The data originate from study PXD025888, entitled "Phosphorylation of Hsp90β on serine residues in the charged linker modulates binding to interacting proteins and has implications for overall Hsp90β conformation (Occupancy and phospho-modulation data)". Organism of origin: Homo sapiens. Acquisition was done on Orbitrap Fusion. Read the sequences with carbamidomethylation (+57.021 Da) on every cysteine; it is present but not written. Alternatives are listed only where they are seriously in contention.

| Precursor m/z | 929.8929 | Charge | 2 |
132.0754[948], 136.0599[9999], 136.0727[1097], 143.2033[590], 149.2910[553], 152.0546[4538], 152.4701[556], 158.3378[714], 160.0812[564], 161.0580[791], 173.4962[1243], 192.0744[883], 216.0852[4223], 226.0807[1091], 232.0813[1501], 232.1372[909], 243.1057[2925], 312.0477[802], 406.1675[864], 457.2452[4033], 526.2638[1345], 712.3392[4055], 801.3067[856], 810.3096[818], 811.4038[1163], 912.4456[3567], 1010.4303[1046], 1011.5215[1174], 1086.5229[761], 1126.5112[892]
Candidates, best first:
1. NQYDNDVTVWS(ph)PQGR (99%)
Formula: C76H112N23O30P | Explained intensity: 36% | Bonds covered: 5 of 14 | Protein's organism: Homo sapiens
Identified fragments: 712.3392: y6-H3PO4 | 457.2452: y4 | 243.1057: b2 | 526.2638: y5-H3PO4 | 1011.5215: y9-H3PO4 | 811.4038: y7-H3PO4 | 136.0727: imm(Y) | 226.0807: b2-NH3 | 1010.4303: y8 | 232.1372: y2 | 406.1675: b3